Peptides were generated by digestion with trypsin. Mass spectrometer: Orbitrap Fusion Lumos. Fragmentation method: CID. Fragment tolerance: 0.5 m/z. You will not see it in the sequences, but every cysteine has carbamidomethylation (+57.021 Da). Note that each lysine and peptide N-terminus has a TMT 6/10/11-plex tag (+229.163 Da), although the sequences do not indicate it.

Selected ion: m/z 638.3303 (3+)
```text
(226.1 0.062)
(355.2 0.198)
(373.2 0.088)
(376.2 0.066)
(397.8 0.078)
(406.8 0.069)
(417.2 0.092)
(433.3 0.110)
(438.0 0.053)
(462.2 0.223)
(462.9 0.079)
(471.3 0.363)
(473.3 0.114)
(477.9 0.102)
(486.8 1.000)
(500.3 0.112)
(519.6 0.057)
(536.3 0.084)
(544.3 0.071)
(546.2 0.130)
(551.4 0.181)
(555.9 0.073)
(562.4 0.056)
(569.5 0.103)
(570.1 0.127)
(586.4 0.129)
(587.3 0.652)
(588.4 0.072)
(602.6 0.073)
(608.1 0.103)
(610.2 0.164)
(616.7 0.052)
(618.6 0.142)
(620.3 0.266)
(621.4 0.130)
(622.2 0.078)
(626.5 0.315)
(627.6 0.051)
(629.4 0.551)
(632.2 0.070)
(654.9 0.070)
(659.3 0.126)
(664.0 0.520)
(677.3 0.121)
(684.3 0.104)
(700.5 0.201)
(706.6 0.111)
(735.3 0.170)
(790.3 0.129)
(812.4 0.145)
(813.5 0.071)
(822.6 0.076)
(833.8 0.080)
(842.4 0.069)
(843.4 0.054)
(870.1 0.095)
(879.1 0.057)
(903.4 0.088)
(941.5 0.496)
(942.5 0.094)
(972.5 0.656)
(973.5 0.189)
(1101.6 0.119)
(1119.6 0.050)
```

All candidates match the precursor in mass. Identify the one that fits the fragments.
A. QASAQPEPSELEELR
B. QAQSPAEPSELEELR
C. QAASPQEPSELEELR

C, that is, QAASPQEPSELEELR. b and y ions matched to peaks: 12 for A, 11 for B and 14 for C.

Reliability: 0.99
Ions assigned: y8²⁺ at 486.8, y8 at 972.5, b4 at 587.3, y11²⁺ at 664.0, b7 at 941.5, b7²⁺ at 471.3, b7-H2O²⁺ at 462.2, y8 M+1 at 973.5, y9²⁺ at 551.4, b6 at 812.4, y4 at 546.2, y5 at 659.3, y9 at 1101.6, b3 at 500.3, b5 at 684.3, y8-H2O²⁺ at 477.9, b14²⁺ at 870.1, b7 M+1 at 942.5, y3 at 417.2, b4 M+1 at 588.4, y11-H2O²⁺ at 654.9